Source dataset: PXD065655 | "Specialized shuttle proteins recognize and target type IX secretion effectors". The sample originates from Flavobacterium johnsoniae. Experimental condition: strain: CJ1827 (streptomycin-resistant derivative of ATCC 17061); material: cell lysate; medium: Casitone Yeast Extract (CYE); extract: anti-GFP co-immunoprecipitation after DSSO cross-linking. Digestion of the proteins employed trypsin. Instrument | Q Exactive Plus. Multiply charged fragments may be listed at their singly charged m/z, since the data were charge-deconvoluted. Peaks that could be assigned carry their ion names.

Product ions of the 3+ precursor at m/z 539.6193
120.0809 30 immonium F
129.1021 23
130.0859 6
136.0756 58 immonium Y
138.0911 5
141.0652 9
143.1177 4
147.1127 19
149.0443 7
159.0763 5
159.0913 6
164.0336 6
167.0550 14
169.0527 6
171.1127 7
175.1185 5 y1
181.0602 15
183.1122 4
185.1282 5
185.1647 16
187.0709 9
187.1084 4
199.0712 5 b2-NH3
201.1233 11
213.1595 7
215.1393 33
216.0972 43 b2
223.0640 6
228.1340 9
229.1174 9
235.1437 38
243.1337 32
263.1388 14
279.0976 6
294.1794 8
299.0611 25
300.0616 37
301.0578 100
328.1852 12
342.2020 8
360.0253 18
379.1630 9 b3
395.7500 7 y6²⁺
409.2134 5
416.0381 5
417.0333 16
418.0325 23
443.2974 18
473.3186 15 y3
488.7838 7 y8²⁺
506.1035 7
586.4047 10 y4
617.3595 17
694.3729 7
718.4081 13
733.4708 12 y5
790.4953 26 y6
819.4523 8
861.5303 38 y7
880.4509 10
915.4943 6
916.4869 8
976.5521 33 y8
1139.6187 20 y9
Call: SQYVYDAGFIK[Carbamidomethyl]LR - moderate
Observed mass: 1615.836 Da